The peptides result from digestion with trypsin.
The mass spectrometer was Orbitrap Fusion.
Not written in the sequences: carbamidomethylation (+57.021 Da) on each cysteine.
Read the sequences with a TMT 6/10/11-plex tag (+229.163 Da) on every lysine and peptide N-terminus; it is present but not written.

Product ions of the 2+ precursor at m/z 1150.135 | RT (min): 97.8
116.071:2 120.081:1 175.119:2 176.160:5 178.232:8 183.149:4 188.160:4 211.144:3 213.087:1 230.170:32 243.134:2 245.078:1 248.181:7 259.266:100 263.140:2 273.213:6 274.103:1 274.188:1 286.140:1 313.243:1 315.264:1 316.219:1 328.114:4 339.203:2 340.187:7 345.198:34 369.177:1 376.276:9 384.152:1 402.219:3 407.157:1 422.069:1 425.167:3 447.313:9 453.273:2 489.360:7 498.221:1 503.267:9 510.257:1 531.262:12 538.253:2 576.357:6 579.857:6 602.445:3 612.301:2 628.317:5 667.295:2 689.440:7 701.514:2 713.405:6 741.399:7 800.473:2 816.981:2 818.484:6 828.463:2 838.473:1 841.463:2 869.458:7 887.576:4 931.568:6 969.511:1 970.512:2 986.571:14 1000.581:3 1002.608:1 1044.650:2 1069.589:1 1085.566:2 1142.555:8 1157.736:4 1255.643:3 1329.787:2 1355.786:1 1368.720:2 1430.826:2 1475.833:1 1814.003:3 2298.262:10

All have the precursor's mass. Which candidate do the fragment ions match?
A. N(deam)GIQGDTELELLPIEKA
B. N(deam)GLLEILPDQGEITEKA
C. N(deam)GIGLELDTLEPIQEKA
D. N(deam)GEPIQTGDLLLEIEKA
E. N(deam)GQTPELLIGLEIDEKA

D, sequence N(deam)GEPIQTGDLLLEIEKA. Tally of matched b and y ions: 5 for A, 4 for B, 4 for C, 19 for D and 6 for E.

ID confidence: 0.90
Marked peaks: whole tag = 230.170, int. TGD = 274.103, int. GDL = 286.140, int. PIQ = 339.203, int. EPI = 340.187, b1 = 345.198, b2 = 402.219, y2 = 447.313, a3 = 503.267, b3 = 531.262, y3 = 576.357, int. PIQTGD = 612.301, b4 = 628.317, y4 = 689.440, a5 = 713.405, b5 = 741.399, y5-H2O = 800.473, y5 = 818.484, a6 = 841.463, b6 = 869.458, y6 = 931.568, b7 = 970.512, y7 = 1044.650, b9 = 1142.555, y8 = 1157.736, b10 = 1255.643, y10 = 1329.787, b11 = 1368.720, y11 = 1430.826